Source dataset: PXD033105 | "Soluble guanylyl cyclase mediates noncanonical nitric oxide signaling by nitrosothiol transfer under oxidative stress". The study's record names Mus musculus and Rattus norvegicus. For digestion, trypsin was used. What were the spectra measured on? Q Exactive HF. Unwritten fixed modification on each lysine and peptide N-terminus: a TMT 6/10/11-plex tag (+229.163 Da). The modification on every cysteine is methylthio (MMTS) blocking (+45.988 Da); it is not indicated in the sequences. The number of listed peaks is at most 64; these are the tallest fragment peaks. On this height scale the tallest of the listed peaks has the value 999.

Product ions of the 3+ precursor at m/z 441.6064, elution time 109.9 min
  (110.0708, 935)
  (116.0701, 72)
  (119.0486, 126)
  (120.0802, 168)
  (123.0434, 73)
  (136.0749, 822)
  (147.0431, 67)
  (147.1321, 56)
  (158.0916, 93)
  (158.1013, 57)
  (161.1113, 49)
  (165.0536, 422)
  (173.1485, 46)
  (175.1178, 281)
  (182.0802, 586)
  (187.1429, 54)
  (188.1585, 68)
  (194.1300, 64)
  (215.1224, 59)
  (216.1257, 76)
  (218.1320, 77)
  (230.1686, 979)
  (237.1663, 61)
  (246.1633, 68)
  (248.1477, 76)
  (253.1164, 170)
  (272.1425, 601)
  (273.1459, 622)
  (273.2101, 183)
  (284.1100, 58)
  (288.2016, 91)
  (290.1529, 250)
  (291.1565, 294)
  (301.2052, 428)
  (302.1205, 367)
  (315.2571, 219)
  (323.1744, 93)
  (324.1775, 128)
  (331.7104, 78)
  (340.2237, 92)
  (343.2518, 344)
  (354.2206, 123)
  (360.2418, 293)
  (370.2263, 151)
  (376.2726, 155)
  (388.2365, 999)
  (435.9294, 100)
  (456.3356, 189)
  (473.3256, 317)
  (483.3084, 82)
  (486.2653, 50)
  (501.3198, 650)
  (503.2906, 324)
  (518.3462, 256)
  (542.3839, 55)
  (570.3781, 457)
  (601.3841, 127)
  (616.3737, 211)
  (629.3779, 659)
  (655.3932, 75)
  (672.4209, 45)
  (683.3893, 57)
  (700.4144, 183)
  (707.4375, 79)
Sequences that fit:
#1 ILNHLNTLR (prob. 99%)
Modified residues: only the fixed ones; Monoisotopic mass: 1321.8033 Da; Matched intensity: 30%; Backbone bonds with an ion: 7 of 8; Measured neutral mass: 1321.797 Da; Order not shown by the fragments: N6-T7
Annotation:
y(1) 175.1178
y(2) 288.2016
y(4) 503.2906
y(5) 616.3737
b(1) 343.2518
b(2) 456.3356
b(3) 570.3781
b(4) 707.4375
b(4)^2 354.2206
y(1)-17 158.0916
y(4)-17 486.2653
a(1) 315.2571
a(3) 542.3839
p-17^3 435.9294
immonium H 110.0708
tag ion 230.1686